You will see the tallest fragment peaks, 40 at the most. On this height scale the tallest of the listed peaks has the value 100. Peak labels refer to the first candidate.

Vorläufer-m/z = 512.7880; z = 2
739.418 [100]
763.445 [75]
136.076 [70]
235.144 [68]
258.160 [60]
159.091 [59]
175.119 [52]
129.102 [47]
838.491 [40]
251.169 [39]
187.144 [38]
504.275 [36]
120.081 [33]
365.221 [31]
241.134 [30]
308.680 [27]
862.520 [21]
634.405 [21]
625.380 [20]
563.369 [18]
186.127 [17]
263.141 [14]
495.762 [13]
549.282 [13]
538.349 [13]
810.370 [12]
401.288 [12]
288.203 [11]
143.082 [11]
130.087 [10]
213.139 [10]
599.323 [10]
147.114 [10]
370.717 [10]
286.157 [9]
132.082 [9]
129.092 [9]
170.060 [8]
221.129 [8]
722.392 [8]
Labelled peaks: 159.091 is W immonium; 175.119 is y(1); 258.160 is a(2); 286.157 is b(2); 288.203 is y(2); 401.288 is y(3); 504.275 is precursor-17^2; 538.349 is y(4); 625.380 is y(5); 722.392 is y(6)-17; 739.418 is y(6); 838.491 is y(7)
Peptide: WVNSHLIR
Est. probability: 99%
Monoisotopic mass: 1023.5614 Da | Precursor mass error: +0.0 ppm | Matched intensity: 38% | Cleavages seen: 7 of 7 | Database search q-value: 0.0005 | Precursor neutral mass: 1023.561 Da | Residues whose order the peaks leave open: none

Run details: The digest was prepared with trypsin. The instrument was Q Exactive HF.